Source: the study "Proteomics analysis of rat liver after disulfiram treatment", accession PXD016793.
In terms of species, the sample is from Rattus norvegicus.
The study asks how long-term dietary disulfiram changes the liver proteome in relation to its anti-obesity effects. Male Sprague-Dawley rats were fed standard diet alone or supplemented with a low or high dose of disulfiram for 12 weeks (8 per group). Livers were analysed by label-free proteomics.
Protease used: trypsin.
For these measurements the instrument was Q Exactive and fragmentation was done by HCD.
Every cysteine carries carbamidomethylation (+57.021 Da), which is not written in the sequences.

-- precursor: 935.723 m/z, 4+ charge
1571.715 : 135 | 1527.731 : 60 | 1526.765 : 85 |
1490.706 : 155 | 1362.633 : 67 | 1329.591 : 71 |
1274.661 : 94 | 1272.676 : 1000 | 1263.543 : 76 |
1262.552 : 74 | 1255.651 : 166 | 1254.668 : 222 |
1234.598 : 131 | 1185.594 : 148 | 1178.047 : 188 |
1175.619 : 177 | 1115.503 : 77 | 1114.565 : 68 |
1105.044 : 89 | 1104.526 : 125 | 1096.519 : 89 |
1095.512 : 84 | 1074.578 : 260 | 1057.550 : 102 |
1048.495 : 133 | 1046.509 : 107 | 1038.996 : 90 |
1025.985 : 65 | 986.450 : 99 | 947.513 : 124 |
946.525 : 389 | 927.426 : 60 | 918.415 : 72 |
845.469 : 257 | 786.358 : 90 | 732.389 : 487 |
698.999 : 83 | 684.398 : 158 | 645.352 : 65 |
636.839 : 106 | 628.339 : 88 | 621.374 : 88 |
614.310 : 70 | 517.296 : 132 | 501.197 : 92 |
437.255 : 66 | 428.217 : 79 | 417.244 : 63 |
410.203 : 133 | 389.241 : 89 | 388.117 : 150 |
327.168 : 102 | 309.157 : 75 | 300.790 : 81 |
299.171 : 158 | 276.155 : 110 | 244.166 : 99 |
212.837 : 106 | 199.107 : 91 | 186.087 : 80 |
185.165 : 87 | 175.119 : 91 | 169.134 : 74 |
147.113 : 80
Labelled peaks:
m/z 147.113: y1
m/z 276.155: y2
m/z 389.241: y3
m/z 517.296: y5
m/z 645.352: y6
m/z 732.389: y7
m/z 845.469: y8
m/z 946.525: y9
m/z 1074.578: y10
m/z 1175.619: y11
m/z 1272.676: y12
m/z 636.839: y12^2
m/z 1185.594: y23^2
m/z 437.255: b4
m/z 621.374: b6
m/z 1526.765: b15
m/z 698.999: b21^3
m/z 1104.526: b22^2
m/z 1178.047: b23^2
m/z 1234.598: b24^2
m/z 628.339: y6-17
m/z 1057.550: y10-17
m/z 1254.668: y12-18
m/z 1255.651: y12-17
m/z 1038.996: b21-18^2
m/z 1095.512: b22-18^2
m/z 185.165: a2
m/z 186.087: int QG
m/z 199.107: int PT
m/z 309.157: int PTQ-18
m/z 327.168: int PTQ
Suggested sequence: VISHAISEHVED[Dehydrated]AGVHSGDATLM[Oxidation]LPTQTISQGAIEK
Chance of being right: 45%
Also possible: VISHAIS[Dehydrated]EHVEDAGVHSGDATLM[Oxidation]LPTQTISQGAIEK (10%); VISHAISEHVE[Dehydrated]DAGVHSGDATLM[Oxidation]LPTQTISQGAIEK (10%); VISHAISE[Dehydrated]HVEDAGVHSGDATLM[Oxidation]LPTQTISQGAIEK (10%); another sequence or form (25%)
Too few site-determining ions to place the modification firmly.